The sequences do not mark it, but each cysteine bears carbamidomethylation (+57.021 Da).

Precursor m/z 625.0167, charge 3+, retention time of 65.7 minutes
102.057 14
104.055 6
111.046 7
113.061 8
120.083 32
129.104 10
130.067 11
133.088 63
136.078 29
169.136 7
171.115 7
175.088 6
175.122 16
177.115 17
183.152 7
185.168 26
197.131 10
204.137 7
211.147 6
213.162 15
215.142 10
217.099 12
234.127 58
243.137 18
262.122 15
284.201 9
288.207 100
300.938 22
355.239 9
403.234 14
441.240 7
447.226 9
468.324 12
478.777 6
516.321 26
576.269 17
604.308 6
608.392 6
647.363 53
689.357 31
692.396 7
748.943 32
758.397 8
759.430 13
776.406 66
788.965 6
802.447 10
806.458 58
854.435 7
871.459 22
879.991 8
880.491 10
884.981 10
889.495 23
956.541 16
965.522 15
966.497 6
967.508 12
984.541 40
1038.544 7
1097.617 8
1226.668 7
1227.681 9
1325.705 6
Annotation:
y1	175.122
y2	288.207
y3	403.234
y4	516.321
y5	647.363
y6	776.406
y7	889.495
y11	1227.681
y12 2+	692.396
y13 2+	748.943
y14 2+	806.458
y15 2+	879.991
b2	262.122
b8	871.459
b9	984.541
b10	1097.617
b11	1226.668
y6-H2O	758.397
b8-NH3	854.435
b9-NH3	967.508
a2	234.127
a9	956.541
internal GI	171.115
internal IE-CO	215.142
internal IE	243.137
internal GII	284.201
internal AGII	355.239
imm(E)	102.057
imm(M)	104.055
imm(F)	120.083
y15 2+ M+1	880.491
Matches:
  NFDLRPAGIIEMLDLR: 99%
Molecular formula: C83H137N23O24S | Monoisotopic mass: 1871.9928 Da | Explained intensity: 63% | Bonds covered: 13 of 15 | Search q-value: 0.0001

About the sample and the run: Sample conditions: material: bacterial cells; medium: meat simulation medium; time: exponential growth phase. Protease used: trypsin. Instrument = Q Exactive HF-X; fragmentation = HCD.